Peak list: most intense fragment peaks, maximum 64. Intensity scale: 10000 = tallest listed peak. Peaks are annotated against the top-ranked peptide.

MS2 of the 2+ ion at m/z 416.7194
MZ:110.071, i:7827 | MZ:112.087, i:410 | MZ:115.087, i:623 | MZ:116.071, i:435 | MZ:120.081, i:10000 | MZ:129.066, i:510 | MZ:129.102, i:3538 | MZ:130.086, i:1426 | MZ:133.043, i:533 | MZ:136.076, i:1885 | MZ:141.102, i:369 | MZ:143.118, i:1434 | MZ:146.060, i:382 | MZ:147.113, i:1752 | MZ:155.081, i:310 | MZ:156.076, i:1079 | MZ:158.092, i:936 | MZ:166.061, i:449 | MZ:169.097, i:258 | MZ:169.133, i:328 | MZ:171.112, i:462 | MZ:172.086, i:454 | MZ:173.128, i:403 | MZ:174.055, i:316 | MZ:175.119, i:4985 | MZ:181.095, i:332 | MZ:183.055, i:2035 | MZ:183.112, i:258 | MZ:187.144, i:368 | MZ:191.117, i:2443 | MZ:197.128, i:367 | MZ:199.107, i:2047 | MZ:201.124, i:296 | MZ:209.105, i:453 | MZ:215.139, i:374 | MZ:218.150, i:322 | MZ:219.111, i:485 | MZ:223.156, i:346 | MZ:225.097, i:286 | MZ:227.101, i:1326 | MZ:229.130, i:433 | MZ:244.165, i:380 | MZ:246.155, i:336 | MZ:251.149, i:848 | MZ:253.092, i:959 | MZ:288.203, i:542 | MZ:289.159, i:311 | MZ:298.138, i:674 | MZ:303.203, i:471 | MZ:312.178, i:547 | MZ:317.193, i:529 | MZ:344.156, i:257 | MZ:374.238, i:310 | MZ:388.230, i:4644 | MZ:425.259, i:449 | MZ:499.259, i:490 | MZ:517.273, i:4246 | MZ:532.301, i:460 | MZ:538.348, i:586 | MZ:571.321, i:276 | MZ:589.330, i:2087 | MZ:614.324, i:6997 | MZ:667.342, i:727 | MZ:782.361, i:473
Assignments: 175.12: y1 +R; 246.16: y2 +A; 317.19: y3 +A; 388.23: y4 +A; 517.27: y5 +E; 614.32: y6 +P; 219.11: b2 +FA; 158.09: y1-17; 229.13: y2-17; 499.26: y5-18; 191.12: a2; 141.10: int(AP-28); 169.10: int(AP); 199.11: int(PE-28); 227.10: int(PE); 298.14: int(APE); 112.09: imm. R-17; 120.08: imm. F
Ranking:
* FAPEAAAR, firm, 99%
Formula: C37H57N11O11
Precursor error: +0.4 ppm
Share of listed intensity explained: 51%
Bond coverage: 6 of 7
Specificity: one end was not made by the enzyme
Order not shown by the fragments: F1-A2

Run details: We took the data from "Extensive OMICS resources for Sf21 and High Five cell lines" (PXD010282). Organisms in this study: Spodoptera frugiperda and Trichoplusia ni. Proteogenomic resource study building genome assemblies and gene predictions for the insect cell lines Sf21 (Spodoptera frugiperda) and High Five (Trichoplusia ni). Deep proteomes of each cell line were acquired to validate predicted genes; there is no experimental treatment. The protease used was trypsin. Peaks come from MaxQuant's processed lists, in which most multiply charged fragments are given as 1+.